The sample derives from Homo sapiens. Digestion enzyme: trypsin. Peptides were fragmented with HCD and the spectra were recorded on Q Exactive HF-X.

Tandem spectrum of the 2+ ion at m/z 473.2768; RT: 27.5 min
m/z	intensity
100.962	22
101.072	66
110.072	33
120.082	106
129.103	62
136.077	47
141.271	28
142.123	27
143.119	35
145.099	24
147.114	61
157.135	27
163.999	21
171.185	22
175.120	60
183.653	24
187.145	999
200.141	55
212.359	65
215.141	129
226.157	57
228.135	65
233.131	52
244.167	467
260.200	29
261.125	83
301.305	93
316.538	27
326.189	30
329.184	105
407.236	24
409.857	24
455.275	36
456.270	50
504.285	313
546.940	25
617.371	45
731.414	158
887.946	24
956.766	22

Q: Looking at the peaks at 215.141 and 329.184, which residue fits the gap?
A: Gap of 114.043 observed, consistent with residue mass 114.043 for asparagine (N).

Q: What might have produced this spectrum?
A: TINIPYPK
ID confidence: confident
Also possible: none close

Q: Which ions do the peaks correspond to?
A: y1-H2O at 129.10, imm. Y at 136.08, y1 at 147.11, a2 at 187.15, int. IN-CO at 200.14, b2 at 215.14, y2-H2O at 226.16, int. IN at 228.14, int. PY-CO at 233.13, y2 at 244.17, int. PY at 261.13, b3 at 329.18, y3 at 407.24, y4 at 504.29, y5 at 617.37, y6 at 731.41

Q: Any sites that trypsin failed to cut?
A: Missed cleavages: none.

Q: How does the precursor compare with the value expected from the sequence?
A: We calculate m/z 473.2738, so the error is +6.3 ppm.